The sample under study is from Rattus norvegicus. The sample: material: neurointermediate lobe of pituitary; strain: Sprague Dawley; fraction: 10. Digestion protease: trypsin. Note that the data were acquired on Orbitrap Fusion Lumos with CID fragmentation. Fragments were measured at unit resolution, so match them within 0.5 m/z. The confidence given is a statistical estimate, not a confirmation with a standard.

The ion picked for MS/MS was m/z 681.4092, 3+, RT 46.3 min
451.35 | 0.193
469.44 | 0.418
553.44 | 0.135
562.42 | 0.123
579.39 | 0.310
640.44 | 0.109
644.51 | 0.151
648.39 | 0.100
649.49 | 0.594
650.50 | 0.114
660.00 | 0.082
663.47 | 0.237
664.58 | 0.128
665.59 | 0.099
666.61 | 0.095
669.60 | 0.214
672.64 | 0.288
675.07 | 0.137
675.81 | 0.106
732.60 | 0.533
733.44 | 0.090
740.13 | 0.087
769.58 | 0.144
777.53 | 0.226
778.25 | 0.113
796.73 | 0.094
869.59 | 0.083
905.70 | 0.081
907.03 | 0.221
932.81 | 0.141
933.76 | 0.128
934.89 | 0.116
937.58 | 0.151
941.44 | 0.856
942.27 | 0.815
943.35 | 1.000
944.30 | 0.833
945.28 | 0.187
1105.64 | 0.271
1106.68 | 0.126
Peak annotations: y1 +K[+304.2071] (451.35), y2 +Q (579.39), y8++ (769.58), b7++ (675.07), b8++ +D (732.60), b9++ +Q (796.73), y2-NH3 (562.42), y5++ or b3++ (469.44), y7++ or b5++ (553.44), y5 or b3 (937.58), y7 or b5 (1105.64), p-H2O+++ (675.81)
Best candidate: [+304.2071]-SLK[+304.2071]PANEDQK[+304.2071] (prob. 0.75); [+304.2071]-IVSLLAGFGETAQK[+304.2071] (prob. 0.05)
Neutral mass: 2041.206 Da